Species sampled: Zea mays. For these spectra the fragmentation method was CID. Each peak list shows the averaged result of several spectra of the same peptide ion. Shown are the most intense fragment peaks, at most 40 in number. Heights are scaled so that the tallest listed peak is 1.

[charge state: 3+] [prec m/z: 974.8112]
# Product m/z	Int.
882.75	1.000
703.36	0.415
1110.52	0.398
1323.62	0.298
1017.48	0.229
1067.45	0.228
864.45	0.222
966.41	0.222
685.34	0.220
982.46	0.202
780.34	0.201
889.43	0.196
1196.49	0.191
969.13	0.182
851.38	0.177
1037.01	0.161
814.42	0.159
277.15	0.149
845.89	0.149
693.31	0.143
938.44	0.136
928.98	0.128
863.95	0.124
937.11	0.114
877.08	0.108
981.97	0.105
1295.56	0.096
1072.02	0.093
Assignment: LYPDTIWASGKPNLAVETDASDSNVMK
Confidence: 0.99
Modifications: none
Elemental formula: C128H200N32O44S
Monoisotopic mass: 2921.4117 Da
Cleavages seen: 14 of 26
Order not shown by the fragments: P3-I6, G10-K11, P12-A15, D22-K27
Identified fragments:
- b(2)+, 277.15
- b(6)-H2O+, 685.34
- y(6)+, 693.31
- b(6)+, 703.36
- y(7)+, 780.34
- b(15)++, 814.42
- y(16)++, 845.89
- y(8)+, 851.38
- b(16)++, 863.95
- b(16)++ iso1, 864.45
- y(25)+++, 882.75
- b(7)+, 889.43
- y(26)+++, 937.11
- y(18)++, 938.44
- y(9)+, 966.41
- precursor-NH3+++, 969.13
- y(19)++, 981.97
- y(19)++ iso1, 982.46
- y(20)++, 1017.48
- y(10)+, 1067.45
- b(20)++, 1072.02
- y(21)++, 1110.52
- y(11)+, 1196.49
- y(12)+, 1295.56
- y(25)++, 1323.62